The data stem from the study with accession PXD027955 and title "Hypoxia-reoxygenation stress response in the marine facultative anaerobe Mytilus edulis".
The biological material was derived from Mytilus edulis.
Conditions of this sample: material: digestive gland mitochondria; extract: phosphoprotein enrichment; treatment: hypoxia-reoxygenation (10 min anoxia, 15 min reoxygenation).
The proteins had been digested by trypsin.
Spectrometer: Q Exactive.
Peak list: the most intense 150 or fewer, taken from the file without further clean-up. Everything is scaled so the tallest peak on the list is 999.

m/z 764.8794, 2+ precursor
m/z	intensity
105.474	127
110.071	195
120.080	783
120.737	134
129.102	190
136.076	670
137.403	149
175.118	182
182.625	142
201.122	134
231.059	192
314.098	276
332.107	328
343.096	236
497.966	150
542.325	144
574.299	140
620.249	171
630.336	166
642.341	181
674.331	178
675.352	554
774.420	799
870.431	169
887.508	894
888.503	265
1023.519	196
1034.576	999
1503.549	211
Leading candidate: DDTYFLVTWVNR
Certainty: 0.90
Intensity explained: 69% | Bond coverage: 8 of 11 | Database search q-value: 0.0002 | From protein: Uncharacterized protein (MEDL_56163, A0A8S3UCR0) | Position in protein: 288-299 | Species: Mytilus edulis
Peak identities: 120.080 immonium F; 136.076 immonium Y; 175.118 y1; 201.122 int VT; 231.059 b2; 314.098 b3-18; 332.107 b3; 574.299 y4; 675.352 y5; 774.420 y6; 887.508 y7; 888.503 y7 13C; 1034.576 y8